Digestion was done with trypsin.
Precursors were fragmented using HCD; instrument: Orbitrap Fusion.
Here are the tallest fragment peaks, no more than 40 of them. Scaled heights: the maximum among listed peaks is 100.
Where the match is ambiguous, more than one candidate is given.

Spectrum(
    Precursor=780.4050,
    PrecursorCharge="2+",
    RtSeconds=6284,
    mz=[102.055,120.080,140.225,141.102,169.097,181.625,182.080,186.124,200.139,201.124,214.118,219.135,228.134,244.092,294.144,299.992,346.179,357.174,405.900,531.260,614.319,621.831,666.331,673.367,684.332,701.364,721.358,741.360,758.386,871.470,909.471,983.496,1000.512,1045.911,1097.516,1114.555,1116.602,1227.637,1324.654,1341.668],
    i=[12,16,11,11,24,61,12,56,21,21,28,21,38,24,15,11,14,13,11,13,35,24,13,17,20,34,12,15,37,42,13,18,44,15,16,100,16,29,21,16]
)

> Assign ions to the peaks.
219.135,y2
169.097,b2
531.260,b5
701.364,b7
758.386,b8
871.470,b9
1000.512,b10
1114.555,b11
1227.637,b12
102.055,y1-H2O
201.124,y2-H2O
684.332,b7-NH3
741.360,b8-NH3
1324.654,b13-NH3
141.102,a2
673.367,a7
186.124,internal-NV-CO
200.139,internal-NI-CO
214.118,internal-NV
228.134,internal-NI
244.092,internal-EN
346.179,internal-PFT
120.080,Imm-F

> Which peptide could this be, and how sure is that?
APFTNGLGLENINVT, probability 0.99

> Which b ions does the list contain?
b2, b5, b7, b8, b9, b10, b11 and b12.

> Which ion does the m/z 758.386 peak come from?
Peak at m/z 758.386, assigned b8: the first 8 residues (APFTNGLG), charge 1+.

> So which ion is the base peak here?
That's b11 at m/z 1114.555, in other words the first 11 residues (APFTNGLGLEN), charge 1+.

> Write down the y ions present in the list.
y2.